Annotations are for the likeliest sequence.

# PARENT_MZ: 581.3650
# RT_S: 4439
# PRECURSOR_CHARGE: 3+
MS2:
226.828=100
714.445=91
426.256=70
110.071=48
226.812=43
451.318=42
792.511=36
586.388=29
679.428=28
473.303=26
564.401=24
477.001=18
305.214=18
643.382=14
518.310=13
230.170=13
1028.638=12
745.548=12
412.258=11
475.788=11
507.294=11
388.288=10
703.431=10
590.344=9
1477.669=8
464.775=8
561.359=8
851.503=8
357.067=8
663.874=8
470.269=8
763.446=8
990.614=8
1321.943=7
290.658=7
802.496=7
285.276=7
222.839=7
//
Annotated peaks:
714.445  b4
426.256  b5++
110.071  immonium H
451.318  y1
792.511  y4
586.388  b3
679.428  y3
473.303  b2
564.401  y2
305.214  cleaved tag
1028.638  y6
475.788  b6++
851.503  b5
First choice: (+304.21)-PAIQHVLDLK(+304.21)
Posterior probability: 0.50
Alternative assignments: (+304.21)-PALQHVLDLK(+304.21) - 0.50
Mass alone cannot separate the I and L versions.
Precursor neutral mass: 1741.073 Da

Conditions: Enzymatic digestion was performed using trypsin. Tandem mass spectra were obtained on Orbitrap Fusion Lumos.